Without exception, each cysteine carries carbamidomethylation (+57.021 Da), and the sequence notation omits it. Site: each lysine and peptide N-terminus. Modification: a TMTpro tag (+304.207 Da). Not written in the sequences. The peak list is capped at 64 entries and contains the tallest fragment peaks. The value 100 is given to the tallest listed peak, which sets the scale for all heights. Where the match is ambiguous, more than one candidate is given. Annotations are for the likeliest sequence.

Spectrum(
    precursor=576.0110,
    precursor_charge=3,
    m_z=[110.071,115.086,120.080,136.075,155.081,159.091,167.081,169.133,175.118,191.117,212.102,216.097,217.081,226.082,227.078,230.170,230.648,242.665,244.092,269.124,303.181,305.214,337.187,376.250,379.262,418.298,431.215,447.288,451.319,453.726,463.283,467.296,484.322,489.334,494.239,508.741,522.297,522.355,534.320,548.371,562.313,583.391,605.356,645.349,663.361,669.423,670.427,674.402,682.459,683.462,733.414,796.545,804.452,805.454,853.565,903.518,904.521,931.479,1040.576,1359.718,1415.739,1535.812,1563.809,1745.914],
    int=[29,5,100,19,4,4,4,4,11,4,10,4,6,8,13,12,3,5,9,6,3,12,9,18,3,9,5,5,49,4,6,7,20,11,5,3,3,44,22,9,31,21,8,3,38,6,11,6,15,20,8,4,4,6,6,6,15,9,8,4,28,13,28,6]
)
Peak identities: y(1) at 175.118, y(4) at 484.322, y(4)^2 at 242.665, y(5) at 583.391, y(6) at 682.459, b(1) at 376.250, b(2) at 447.288, b(3) at 562.313, b(4) at 663.361, b(7) at 931.479, y(4)-17 at 467.296, b(4)-18 at 645.349, a(3) at 534.320, int PNG at 269.124, intact tag at 305.214
Likeliest peptide: AADTPNGLVVPVIR (confidence 99%)
Formula: C71[13C]7H133N19[15N]2O22 | Monoisotopic mass: 1725.0110 Da | Intensity explained: 27% | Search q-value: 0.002 | Peptide ends: one end was not made by the enzyme

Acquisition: Protein digestion was performed with trypsin. The instrument in this experiment was Orbitrap Exploris 480. Fragment peaks have been charge-reduced to 1+ wherever their charge could be determined.